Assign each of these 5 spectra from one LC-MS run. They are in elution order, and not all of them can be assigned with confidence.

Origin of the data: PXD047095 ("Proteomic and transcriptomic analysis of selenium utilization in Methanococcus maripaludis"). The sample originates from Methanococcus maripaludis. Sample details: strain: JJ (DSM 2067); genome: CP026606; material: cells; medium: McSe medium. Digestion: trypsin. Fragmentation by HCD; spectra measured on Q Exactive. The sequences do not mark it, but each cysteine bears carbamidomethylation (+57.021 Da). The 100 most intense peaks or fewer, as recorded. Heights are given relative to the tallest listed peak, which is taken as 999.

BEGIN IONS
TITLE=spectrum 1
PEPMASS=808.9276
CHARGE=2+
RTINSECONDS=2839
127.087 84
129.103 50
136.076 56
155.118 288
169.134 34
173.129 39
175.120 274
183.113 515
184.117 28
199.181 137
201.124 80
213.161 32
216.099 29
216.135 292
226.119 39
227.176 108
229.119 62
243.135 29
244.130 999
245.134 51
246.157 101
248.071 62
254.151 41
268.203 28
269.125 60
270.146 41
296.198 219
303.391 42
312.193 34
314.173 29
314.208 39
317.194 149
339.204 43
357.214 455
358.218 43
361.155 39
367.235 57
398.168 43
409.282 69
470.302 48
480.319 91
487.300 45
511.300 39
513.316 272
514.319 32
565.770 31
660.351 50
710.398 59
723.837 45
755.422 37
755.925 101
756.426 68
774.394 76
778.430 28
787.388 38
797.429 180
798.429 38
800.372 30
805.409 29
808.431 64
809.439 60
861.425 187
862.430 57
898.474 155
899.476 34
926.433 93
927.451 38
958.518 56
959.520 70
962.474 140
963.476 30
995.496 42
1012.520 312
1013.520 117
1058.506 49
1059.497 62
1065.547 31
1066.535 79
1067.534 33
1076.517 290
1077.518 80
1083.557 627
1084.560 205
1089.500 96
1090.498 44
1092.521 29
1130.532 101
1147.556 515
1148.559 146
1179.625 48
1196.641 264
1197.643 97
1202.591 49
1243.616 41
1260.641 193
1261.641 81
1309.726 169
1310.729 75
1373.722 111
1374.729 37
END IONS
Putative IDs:
1. [Carbamyl]-TVLIANTSNM[Oxidation]PVAAR, probability 0.80
Neutral mass: 1615.841 Da
Assigned peaks:
175.120 y1+
199.181 int LI-CO
213.161 int VL
216.099 int NT
216.135 a2+
226.119 b2-H2O+
227.176 int LI
244.130 b2+
245.134 b2+ isotope
246.157 y2+
317.194 y3+
339.204 b3-H2O+
357.214 b3+
358.218 b3+ isotope
470.302 b4+
513.316 y5+
514.319 y5+ isotope
565.770 y11-NH3++
660.351 y6+
710.398 y7-CH4SO+
774.394 y7+
797.429 y8-CH4SO+
798.429 y8-CH4SO+ isotope
861.425 y8+
862.430 y8+ isotope
898.474 y9-CH4SO+
899.476 y9-CH4SO+ isotope
962.474 y9+
963.476 y9+ isotope
1012.520 y10-CH4SO+
1013.520 y10-CH4SO+ isotope
1058.506 y10-H2O+
1059.497 y10-NH3+
1076.517 y10+
1077.518 y10+ isotope
1083.557 y11-CH4SO+
1084.560 y11-CH4SO+ isotope
1130.532 y11-NH3+
1147.556 y11+
1148.559 y11+ isotope
1196.641 y12-CH4SO+
1197.643 y12-CH4SO+ isotope
1243.616 y12-NH3+
1260.641 y12+
1261.641 y12+ isotope
1309.726 y13-CH4SO+
1310.729 y13-CH4SO+ isotope
1373.722 y13+
1374.729 y13+ isotope

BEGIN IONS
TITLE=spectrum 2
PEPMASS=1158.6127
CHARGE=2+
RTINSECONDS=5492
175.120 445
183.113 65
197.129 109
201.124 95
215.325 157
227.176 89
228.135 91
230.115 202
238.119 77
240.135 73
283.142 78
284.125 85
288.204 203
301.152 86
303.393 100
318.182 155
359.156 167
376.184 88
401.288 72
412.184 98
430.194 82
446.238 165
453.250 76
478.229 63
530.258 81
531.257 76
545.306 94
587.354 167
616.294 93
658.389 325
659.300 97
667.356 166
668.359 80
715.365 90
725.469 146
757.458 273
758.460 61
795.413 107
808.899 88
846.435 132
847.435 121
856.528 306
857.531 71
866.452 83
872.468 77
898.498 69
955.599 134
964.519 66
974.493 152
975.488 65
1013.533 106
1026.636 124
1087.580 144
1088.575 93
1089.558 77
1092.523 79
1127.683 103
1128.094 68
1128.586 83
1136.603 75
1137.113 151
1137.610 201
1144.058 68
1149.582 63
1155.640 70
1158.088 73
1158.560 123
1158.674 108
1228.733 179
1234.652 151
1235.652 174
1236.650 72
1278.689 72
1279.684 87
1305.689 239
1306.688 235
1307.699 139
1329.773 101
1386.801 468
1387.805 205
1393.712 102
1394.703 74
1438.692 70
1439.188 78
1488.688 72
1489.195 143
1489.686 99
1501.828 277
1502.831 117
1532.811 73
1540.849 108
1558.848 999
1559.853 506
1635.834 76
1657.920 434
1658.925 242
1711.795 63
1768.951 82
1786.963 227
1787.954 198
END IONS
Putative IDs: no confident match
Neutral mass: 2315.211 Da

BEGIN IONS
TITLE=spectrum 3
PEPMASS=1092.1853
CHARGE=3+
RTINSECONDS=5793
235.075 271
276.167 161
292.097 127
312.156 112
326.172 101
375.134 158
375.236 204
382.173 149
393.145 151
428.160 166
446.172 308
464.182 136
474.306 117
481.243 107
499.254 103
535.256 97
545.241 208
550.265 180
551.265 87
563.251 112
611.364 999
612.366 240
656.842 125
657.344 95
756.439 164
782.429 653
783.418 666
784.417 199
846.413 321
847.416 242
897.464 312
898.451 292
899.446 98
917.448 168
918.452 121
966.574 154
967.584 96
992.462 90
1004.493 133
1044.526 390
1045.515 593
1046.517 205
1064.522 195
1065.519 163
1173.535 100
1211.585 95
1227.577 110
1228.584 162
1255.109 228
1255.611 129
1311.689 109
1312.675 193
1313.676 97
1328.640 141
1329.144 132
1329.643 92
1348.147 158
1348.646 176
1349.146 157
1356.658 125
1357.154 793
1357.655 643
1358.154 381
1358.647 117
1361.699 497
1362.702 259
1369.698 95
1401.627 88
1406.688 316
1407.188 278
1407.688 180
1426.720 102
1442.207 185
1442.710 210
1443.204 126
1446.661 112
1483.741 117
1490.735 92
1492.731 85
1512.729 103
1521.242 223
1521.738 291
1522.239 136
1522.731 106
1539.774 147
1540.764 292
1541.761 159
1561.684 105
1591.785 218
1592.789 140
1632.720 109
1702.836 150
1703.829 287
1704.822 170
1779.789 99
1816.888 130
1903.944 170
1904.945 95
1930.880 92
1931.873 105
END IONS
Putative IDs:
1. SM[Oxidation]GTAVGFSFFSHSIYGGGGPGIFN[Deamidated]GNHVVTR, probability 0.70
2. SM[Oxidation]GTAVGFSFFSHSIYGGGGPGIFNGN[Deamidated]HVVTR, probability 0.25
Neutral mass: 3273.534 Da
Assigned peaks, taking the likeliest candidate:
235.075 b2+
276.167 y2+
292.097 b3+
375.134 b4-H2O+
375.236 y3+
393.145 b4+
446.172 b5-H2O+
464.182 b5+
474.306 y4+
499.254 b6-CH4SO+
535.256 a6+
545.241 b6-H2O+
563.251 b6+
611.364 y5+
612.366 y5+ isotope
782.429 y7+
897.464 y8+
1044.526 y9+
1311.689 y12+
1348.147 y26-NH3++
1348.646 y26-NH3++ isotope
1349.146 y26-NH3++ 2nd isotope
1356.658 y26++
1539.774 y16+
1702.836 y17+
1703.829 y17+ isotope
1704.822 y17+ 2nd isotope

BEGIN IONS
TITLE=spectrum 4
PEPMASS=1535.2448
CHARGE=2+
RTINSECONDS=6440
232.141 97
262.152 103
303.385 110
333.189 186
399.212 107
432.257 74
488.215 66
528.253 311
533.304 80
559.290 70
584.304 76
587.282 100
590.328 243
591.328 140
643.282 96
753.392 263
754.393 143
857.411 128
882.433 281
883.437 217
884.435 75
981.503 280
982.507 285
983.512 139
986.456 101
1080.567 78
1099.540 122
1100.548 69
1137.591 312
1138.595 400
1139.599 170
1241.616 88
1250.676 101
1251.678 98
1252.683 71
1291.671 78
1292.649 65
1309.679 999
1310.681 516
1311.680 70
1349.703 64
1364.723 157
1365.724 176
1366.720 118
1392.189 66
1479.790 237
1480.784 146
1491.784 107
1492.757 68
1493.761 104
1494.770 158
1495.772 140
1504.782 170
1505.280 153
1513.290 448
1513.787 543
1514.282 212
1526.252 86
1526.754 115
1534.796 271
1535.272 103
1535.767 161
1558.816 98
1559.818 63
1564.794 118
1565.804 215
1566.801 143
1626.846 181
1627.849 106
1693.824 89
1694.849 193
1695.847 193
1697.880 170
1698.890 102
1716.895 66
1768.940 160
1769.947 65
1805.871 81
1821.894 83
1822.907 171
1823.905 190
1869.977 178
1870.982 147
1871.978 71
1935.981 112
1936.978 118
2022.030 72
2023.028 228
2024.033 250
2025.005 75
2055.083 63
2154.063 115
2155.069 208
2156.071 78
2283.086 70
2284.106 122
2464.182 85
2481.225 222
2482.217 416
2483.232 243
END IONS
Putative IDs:
1. VGEGPFPTEMSLQEAEDLGVVEYGTVTGR via the M+2 peak, probability 0.99
Formula: C133H207N33O48S
Intensity explained: 49%
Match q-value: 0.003
From protein: Adenylosuccinate synthetase (purA, A0A8T3VXK4)
Neutral mass: 3068.475 Da (M+2 peak)
Assigned peaks:
232.141 y2+
333.189 y3+
432.257 y4+
533.304 y5+
559.290 a6+
587.282 b6+
590.328 y6+
591.328 y6+ isotope
753.392 y7+
754.393 y7+ isotope
882.433 y8+
883.437 y8+ isotope
884.435 y8+ 2nd isotope
981.503 y9+
982.507 y9+ isotope
983.512 y9+ 2nd isotope
1080.567 y10+
1137.591 y11+
1138.595 y11+ isotope
1139.599 y11+ 2nd isotope
1250.676 y12+
1251.678 y12+ isotope
1252.683 y12+ 2nd isotope
1365.724 y13+
1366.720 y13+ isotope
1494.770 y14+
1495.772 y14+ isotope
1565.804 y15+
1566.801 y15+ isotope
1694.849 y16+
1695.847 y16+ isotope
1805.871 y17-NH3+
1822.907 y17+
1823.905 y17+ isotope
1935.981 y18+
1936.978 y18+ isotope
2023.028 y19+
2024.033 y19+ isotope
2154.063 y20+
2155.069 y20+ isotope
2156.071 y20+ 2nd isotope
2283.086 y21+
2284.106 y21+ isotope
2464.182 y23-NH3+
2481.225 y23+
2482.217 y23+ isotope
2483.232 y23+ 2nd isotope

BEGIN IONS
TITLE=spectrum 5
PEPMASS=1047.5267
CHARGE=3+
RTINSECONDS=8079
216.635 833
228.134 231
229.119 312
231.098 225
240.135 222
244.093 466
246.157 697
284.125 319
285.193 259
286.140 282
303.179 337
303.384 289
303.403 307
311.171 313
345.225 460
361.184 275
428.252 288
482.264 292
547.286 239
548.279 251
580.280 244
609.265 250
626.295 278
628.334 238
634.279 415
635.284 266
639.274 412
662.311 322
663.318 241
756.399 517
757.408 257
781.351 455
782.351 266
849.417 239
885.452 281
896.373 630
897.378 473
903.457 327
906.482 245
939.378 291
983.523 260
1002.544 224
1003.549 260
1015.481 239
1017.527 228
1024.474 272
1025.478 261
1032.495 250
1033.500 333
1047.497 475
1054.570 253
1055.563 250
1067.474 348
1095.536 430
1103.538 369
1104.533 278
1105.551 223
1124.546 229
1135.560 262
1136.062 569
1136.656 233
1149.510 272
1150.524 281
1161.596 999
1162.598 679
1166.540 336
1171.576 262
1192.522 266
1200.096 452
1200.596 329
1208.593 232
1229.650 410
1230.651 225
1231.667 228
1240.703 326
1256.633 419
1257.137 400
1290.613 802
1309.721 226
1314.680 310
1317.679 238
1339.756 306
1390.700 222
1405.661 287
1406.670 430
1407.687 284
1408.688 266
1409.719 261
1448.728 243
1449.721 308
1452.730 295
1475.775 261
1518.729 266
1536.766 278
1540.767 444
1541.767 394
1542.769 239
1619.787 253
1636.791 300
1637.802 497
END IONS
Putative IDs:
1. VSIAACLSQDADLYLIDEPSAFLDVEQR via the M+2 peak, probability 0.65
Neutral mass: 3139.558 Da (M+2 peak)
Assigned peaks:
303.179 y2+
906.482 y7+
1161.596 y10+
1162.598 y10+ isotope
1405.661 y12+
1406.670 y12+ isotope
1518.729 y13+